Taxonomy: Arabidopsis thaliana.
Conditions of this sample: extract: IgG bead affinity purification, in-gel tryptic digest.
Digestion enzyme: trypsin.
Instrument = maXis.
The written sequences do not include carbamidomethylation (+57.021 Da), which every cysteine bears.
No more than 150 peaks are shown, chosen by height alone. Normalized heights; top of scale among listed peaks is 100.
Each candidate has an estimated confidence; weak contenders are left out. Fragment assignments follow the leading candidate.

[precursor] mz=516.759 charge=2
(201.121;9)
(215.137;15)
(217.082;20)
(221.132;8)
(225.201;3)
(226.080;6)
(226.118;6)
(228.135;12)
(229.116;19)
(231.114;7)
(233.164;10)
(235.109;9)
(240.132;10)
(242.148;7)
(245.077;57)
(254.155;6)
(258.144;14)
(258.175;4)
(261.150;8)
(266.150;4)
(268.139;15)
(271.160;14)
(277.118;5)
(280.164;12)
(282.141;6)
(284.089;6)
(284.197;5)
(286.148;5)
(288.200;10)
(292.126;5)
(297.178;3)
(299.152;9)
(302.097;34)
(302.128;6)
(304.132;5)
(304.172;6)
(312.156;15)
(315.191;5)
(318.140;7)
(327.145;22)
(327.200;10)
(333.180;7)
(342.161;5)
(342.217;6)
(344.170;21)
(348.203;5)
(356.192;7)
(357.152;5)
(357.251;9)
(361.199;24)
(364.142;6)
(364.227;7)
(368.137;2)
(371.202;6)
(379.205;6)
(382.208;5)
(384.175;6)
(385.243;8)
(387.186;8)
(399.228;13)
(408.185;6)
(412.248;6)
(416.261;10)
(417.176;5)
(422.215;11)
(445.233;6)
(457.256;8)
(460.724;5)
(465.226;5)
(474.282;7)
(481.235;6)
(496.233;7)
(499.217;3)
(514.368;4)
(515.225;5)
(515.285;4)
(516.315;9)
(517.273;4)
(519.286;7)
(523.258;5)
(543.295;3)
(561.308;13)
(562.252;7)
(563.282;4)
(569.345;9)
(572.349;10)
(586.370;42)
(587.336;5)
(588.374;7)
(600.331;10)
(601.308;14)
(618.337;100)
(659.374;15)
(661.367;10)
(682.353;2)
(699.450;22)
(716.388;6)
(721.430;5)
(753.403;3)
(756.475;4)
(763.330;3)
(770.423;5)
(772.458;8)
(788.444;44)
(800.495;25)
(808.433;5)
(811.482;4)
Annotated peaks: 361.20: y_2; 474.28: y_3; 561.31: y_4; 618.34: y_5; 788.44: y_7; 245.08: b_2; 302.10: b_3; 344.17: y_2-NH3; 457.26: y_3-NH3; 543.30: y_4-H2O; 600.33: y_5-H2O; 601.31: y_5-NH3; 770.42: y_7-H2O; 284.09: b_3-H2O; 217.08: a_2; 228.14: int(GIG); 240.13: int(IGS-H2O); 258.14: int(IGS)
Leading candidate: DEGIGSLWR
Reliability: 99%
Mods: none; Formula: C45H69N13O15; Matched intensity: 37%; Bonds covered: 6 of 8